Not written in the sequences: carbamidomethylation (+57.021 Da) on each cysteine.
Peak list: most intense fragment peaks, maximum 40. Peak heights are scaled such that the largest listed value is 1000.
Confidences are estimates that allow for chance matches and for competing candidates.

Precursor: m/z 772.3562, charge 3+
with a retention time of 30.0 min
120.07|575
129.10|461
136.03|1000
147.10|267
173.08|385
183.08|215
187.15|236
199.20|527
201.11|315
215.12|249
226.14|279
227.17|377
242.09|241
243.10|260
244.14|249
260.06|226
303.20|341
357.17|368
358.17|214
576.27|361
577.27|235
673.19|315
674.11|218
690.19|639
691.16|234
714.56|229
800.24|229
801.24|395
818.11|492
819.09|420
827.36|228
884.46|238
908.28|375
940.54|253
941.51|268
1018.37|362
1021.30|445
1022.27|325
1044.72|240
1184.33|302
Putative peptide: DVDHYYDLYLSLQNSADAGR (strong, 90%)
Modifications: none; Backbone bonds with an ion: 8 of 19; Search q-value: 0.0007; Taxon: Drosophila melanogaster; Observed mass: 2314.047 Da; Residues whose order the peaks leave open: D1-D7, S11-L12, S15-D17, A18-R20
Fragment ions: {"imm(Y)": 136.03, "y3": 303.20, "y6": 576.27, "y7-NH3": 673.19, "y7": 690.19, "y7 isotope": 691.16, "y8-H2O": 800.24, "y8-NH3": 801.24, "y8": 818.11, "b7": 908.28, "b16-H2O++": 940.54, "y10": 1018.37, "b8": 1021.30, "b8 isotope": 1022.27, "b9": 1184.33}

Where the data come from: Species in the dataset: Drosophila melanogaster and Homo sapiens. Sample details: strain: S2. The digesting enzyme was trypsin. Data were collected on Orbitrap Fusion. The fragment scans are low resolution (about ±0.5 m/z).